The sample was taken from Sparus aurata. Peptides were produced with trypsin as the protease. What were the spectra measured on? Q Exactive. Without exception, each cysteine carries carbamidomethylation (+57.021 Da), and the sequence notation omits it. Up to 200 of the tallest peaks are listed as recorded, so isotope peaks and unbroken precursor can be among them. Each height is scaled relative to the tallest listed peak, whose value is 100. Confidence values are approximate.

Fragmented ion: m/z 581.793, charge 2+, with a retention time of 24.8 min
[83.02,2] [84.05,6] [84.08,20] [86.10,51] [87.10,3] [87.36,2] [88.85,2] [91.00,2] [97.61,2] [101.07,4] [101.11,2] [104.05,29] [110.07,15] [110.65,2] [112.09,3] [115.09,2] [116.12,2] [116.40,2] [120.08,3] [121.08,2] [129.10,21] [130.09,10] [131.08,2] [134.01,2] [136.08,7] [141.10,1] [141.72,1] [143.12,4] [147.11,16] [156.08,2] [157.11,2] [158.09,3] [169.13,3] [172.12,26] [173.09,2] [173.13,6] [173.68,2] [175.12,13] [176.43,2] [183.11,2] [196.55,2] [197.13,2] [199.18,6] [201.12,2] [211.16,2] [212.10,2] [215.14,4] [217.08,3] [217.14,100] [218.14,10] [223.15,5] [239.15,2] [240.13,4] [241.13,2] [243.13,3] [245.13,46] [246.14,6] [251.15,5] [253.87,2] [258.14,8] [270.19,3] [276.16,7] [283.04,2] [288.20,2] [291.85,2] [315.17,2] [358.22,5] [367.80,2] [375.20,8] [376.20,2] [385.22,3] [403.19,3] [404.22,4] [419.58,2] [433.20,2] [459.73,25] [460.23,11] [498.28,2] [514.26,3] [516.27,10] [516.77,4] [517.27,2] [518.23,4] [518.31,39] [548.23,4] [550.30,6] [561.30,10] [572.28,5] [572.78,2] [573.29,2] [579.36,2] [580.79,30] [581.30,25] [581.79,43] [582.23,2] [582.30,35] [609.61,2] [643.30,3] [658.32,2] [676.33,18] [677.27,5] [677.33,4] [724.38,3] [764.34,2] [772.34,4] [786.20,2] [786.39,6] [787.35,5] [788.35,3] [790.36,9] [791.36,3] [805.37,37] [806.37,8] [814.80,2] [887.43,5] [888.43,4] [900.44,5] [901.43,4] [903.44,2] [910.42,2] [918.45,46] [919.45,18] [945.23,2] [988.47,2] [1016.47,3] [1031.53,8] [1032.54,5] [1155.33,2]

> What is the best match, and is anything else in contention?
MLIEDREEK
Confidence in the match: confident

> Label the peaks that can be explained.
- 84.05: Imm-E-H2O
- 84.08: Imm-K-NH3
- 86.10: Imm-L/I
- 87.10: Imm-L/I isotope
- 101.11: Imm-K
- 104.05: Imm-M
- 112.09: Imm-R-NH3
- 129.10: y1-H2O
- 130.09: y1-NH3
- 147.11: y1
- 215.14: internal-IE-CO
- 217.14: a2
- 218.14: a2 isotope
- 243.13: internal-IE
- 245.13: b2
- 246.14: b2 isotope
- 258.14: y2-H2O
- 276.16: y2
- 358.22: b3
- 403.19: y6++
- 459.73: y7++
- 460.23: y7++ isotope
- 514.26: internal-IEDR
- 516.27: y8++
- 516.77: y8++ isotope
- 517.27: y8++ 2nd isotope
- 561.30: y4
- 581.79: parent++
- 582.30: parent++ isotope
- 676.33: y5
- 677.33: y5 isotope
- 805.37: y6
- 806.37: y6 isotope
- 887.43: b7
- 888.43: b7 isotope
- 900.44: y7-H2O
- 901.43: y7-NH3
- 918.45: y7
- 919.45: y7 isotope
- 988.47: a8
- 1016.47: b8
- 1031.53: y8
- 1032.54: y8 isotope

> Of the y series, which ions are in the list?
y1, y2, y4, y5, y6, y7 and y8.

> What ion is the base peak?
Ion: a2. m/z: 217.14. Corresponds to the first 2 residues (ML), charge 1+, minus CO.